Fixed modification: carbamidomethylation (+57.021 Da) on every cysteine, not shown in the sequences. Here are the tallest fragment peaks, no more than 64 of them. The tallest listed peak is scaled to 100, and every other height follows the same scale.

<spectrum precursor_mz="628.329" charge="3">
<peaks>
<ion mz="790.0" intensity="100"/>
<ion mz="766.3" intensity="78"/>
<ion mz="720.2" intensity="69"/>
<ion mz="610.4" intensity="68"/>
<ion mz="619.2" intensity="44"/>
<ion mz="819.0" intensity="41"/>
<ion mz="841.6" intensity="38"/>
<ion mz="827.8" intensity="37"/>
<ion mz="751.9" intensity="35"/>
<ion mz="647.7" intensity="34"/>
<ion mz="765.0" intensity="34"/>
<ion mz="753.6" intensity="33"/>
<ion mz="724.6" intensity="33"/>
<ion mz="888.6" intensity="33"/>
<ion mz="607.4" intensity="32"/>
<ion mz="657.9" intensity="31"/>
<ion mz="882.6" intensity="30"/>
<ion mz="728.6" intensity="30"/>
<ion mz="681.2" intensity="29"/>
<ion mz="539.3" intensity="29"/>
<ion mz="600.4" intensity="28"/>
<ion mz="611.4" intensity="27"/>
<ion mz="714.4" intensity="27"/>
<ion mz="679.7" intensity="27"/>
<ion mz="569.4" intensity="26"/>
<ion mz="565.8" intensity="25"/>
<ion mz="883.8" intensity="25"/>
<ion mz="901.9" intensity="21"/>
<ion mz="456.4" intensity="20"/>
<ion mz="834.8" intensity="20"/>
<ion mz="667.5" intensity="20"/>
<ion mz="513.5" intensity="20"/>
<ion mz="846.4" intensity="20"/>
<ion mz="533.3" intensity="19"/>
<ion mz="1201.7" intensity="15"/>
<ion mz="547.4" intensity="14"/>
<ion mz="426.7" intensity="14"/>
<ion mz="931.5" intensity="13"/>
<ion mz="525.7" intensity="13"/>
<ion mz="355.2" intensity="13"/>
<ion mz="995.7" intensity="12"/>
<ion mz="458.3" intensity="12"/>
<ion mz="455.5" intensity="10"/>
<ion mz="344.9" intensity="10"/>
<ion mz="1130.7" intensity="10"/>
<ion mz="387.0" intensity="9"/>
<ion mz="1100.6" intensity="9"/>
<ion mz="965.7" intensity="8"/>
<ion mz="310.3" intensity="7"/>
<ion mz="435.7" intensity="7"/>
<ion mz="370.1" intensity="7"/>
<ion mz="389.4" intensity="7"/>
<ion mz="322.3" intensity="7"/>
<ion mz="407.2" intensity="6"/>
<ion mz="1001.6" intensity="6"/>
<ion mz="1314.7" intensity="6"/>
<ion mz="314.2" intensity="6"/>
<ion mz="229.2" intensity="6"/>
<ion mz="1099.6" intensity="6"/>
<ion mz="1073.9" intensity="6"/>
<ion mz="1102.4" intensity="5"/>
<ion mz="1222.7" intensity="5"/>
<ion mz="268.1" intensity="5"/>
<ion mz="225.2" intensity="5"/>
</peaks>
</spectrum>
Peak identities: 229.2 b2+, 314.2 a3+, 355.2 y3+, 435.7 b8-H2O++, 456.4 y4+, 565.8 b10++, 569.4 y5+, 657.9 b12++, 714.4 b13++, 753.6 y7+, 765.0 b14++, 827.8 y15++, 882.6 y8+, 888.6 b8+, 995.7 y9+, 1001.6 b9+, 1130.7 b10+, 1201.7 b11+, 1314.7 b12+
Candidates, best first:
* VEISDESQIEALLTAEK[Label:13C(6)15N(2)] [50%]
* VEISDESQLEALLTAEK[Label:13C(6)15N(2)] [50%]

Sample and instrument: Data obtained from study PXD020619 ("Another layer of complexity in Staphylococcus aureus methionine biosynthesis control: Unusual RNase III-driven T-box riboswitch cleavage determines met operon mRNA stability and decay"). Sampled organism(s): Staphylococcus aureus subsp. aureus str. Newman. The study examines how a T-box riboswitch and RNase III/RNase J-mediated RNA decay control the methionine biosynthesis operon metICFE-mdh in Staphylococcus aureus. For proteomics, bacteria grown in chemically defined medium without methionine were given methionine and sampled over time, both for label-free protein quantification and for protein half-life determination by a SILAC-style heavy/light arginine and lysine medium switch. Experimental condition: strain: Newman; material: cells; medium: chemically defined medium without methionine; treatment: methionine addition after methionine deprivation; dose: 10 mM methionine. The peptides come from proteins digested with trypsin. Fragments were measured at unit resolution, so match them within 0.5 m/z.